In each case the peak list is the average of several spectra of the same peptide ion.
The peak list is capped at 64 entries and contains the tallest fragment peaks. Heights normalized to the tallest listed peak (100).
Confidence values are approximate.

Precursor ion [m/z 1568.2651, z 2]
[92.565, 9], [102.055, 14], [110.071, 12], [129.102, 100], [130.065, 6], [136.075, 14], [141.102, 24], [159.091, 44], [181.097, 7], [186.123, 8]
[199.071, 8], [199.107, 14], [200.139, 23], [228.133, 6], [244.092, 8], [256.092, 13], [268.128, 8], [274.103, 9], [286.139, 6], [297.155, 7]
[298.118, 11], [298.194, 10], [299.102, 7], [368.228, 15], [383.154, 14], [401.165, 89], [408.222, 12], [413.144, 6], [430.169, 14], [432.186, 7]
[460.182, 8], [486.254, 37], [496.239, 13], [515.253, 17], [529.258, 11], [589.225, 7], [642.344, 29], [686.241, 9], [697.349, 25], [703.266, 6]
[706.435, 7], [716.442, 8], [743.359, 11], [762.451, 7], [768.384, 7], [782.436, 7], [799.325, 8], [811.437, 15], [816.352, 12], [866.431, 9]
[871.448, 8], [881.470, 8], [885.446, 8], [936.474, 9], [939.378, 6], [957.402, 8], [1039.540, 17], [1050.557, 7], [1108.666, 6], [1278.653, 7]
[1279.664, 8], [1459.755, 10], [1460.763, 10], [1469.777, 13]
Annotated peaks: [(102.055, "E immonium"), (159.091, "W immonium"), (256.092, "b3-H2O"), (274.103, "b3"), (432.186, "a4"), (460.182, "b4"), (589.225, "b5"), (686.241, "b6-NH3"), (703.266, "b6"), (743.359, "y7"), (799.325, "b7-NH3"), (816.352, "b7"), (871.448, "y8"), (957.402, "b9-NH3"), (1039.540, "y10"), (1278.653, "y13"), (1279.664, "y13 isotope")]
Shortlist: {"GSEWENLSAPAKTEQTQPAAPAKPTSDIPN": "90%"}
PTMs: none | Formula: C135H211N37O49 | Calculated monoisotopic mass: 3134.5156 Da | Explained intensity: 22% | Bonds covered: 9 of 29 | Order taken from the database: G1-E3, S8-Q17, P18-A20, P21-A22, P24-N30

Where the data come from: Taxon: Escherichia coli. Acquired with HCD fragmentation.